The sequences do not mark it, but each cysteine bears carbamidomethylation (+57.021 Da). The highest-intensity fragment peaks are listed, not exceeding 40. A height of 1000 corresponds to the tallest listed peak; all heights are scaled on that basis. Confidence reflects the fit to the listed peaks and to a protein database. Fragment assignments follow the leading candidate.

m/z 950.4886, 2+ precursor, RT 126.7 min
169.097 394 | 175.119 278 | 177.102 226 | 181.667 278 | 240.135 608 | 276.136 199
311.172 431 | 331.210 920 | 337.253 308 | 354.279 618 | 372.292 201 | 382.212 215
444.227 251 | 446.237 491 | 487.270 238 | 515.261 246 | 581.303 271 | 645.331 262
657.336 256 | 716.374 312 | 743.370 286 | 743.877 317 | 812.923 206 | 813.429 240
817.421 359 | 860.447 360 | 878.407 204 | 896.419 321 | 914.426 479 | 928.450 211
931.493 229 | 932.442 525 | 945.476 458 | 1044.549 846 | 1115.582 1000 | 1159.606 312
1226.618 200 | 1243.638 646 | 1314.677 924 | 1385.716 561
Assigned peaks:
| m/z | ion |
|---|---|
| 175.119 | y_1 |
| 331.210 | y_3 |
| 446.237 | y_4 |
| 645.331 | y_6 |
| 716.374 | y_7 |
| 817.421 | y_8 |
| 945.476 | y_9 |
| 1044.549 | y_10 |
| 1115.582 | y_11 |
| 1243.638 | y_12 |
| 1314.677 | y_13 |
| 1385.716 | y_14 |
| 812.923 | y_17 2+ |
| 276.136 | b_3 |
| 444.227 | b_5 |
| 515.261 | b_6 |
| 657.336 | b_8 |
| 928.450 | y_9-NH3 |
| 1226.618 | y_12-NH3 |
| 177.102 | a_2 |
| 487.270 | a_6 |
| 169.097 | int. AP |
| 240.135 | int. APA |
| 311.172 | int. APAA |
| 382.212 | int. PAAAA |
| 813.429 | y_17 2+ 13C |
Call: GFAPAAAAQAVQTAAQN(+0.98)GVR [high, 99%]
PTMs: deamidation on N17; Formula: C81H130N26O27; Precursor mass error: +1.5 ppm; Intensity explained: 70%; Cleavages seen: 14 of 19; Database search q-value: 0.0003; Protein match: PPE family protein PPE18 (PPE18, L7N675); Residues: 268-287; Taxon: Mycobacterium tuberculosis

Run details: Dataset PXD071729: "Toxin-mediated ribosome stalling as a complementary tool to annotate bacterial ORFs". This one is from Mycobacterium tuberculosis H37Rv. Digestion protease: trypsin. What were the spectra measured on? Orbitrap Eclipse.